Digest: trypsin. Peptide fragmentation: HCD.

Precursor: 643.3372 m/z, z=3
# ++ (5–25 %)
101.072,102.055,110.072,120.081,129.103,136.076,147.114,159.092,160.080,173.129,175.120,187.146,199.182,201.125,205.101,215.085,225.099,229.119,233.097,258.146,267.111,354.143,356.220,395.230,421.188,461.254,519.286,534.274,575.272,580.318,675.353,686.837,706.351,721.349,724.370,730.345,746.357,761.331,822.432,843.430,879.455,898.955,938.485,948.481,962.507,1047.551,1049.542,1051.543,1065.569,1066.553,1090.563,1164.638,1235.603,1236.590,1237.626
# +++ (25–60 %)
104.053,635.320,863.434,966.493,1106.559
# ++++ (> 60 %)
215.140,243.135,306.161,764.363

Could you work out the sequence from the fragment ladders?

The precursor has m/z 643.3372 and charge 3+, which gives a neutral mass of 1926.990 Da.

y ladder as read from the C-terminus, with water plus a proton (19.018) as the base:
y1 175.120: +156.102 = R
y2 306.161: +131.041 = M
y3 421.188: +115.027 = D
y4 534.274: +113.086 = L/I
y5 635.320: +101.046 = T
y6 764.363: +129.043 = E
y7 863.434: +99.071 = V
y8 962.507: +99.073 = V
y9 1049.542: +87.035 = S
y10 1106.559: +57.017 = G
y11 1235.603: +129.044 = E
End of the y ladder to MH+: 692.39 = residues not identified by this step

Take a proton (1.007) as the start and read the b series from the N-terminus:
b2 243.135: +242.128 = a gap that could be E + L/I, or K + N
b3 356.220: +113.085 = L/I
b? 822.432: +466.212 = residues not identified by this step
b? 879.455: +57.023 = G
b? 966.493: +87.038 = S
b? 1065.569: +99.076 = V
b? 1164.638: +99.069 = V

From b 356.220, y 1235.603 and the neutral mass: 337.18 = residues not identified by this step

Reading, N- to C-terminus: <242.128>L<337.18>EGSVVETLDMR (unresolved stretches are given as masses). Any L could be I.

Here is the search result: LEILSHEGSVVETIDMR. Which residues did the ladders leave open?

242.128 = LE (calculated 242.127)
337.18 = LSH (calculated 337.175)
Total: 1926.972 Da calculated, 1926.990 Da from the precursor.

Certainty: confident, 99%
Annotation:
ion	m/z
Imm-E	102.055
Imm-M	104.053
Imm-H	110.072
internal-LS-CO	173.129
y(1)	175.120
internal-LS	201.125
a(2)	215.140
internal-SH	225.099
internal-VE	229.119
b(2)	243.135
internal-HE	267.111
y(2)	306.161
internal-SHE	354.143
b(3)	356.220
y(3)	421.188
y(4)	534.274
y(5)	635.320
y(12)^2	686.837
y(13)-H2O^2	721.349
y(13)^2	730.345
y(6)-H2O	746.357
y(6)	764.363
b(7)	822.432
y(15)^2	843.430
y(7)	863.434
b(8)	879.455
y(16)-H2O^2	898.955
b(9)-H2O	948.481
y(8)	962.507
b(9)	966.493
b(10)-H2O	1047.551
y(9)	1049.542
b(10)	1065.569
y(10)	1106.559
b(11)	1164.638
y(11)	1235.603